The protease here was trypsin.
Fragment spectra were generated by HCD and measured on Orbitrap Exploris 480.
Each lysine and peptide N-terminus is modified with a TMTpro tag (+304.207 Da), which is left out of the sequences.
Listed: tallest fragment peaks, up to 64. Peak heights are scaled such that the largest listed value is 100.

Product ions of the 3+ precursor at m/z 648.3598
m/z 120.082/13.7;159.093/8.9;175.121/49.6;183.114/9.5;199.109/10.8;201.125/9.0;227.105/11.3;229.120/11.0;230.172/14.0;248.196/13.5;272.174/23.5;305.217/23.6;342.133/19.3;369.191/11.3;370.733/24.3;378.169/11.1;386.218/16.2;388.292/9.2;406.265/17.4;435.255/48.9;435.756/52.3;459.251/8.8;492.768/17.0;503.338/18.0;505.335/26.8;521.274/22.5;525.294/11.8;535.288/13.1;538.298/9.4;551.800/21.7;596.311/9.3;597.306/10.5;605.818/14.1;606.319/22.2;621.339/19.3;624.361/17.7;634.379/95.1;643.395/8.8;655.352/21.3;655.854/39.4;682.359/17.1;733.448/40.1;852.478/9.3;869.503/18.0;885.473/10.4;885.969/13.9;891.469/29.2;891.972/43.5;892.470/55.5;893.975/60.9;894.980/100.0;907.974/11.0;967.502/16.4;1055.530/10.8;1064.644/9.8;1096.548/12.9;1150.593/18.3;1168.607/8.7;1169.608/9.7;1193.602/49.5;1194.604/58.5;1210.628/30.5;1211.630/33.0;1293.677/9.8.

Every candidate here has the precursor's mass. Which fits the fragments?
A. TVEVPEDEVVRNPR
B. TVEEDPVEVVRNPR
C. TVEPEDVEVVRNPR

A.

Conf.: 0.99
Labelled peaks:
175.121: y1
272.174: y2
305.217: whole tag
342.133: int PED
369.191: y3-NH3
370.733: y6 2+
386.218: y3
406.265: b1
435.255: y7 2+
435.756: y7 2+ M+1
492.768: y8 2+
505.335: b2
525.294: y4-NH3
597.306: y10-NH3 2+
605.818: y10 2+
624.361: y5-NH3
634.379: b3
655.352: y11 2+
733.448: b4
852.478: y7-NH3
869.503: y7
967.502: y8-NH3
1096.548: y9-NH3
1193.602: y10-NH3
1194.604: y10-NH3 M+1
1210.628: y10
1211.630: y10 M+1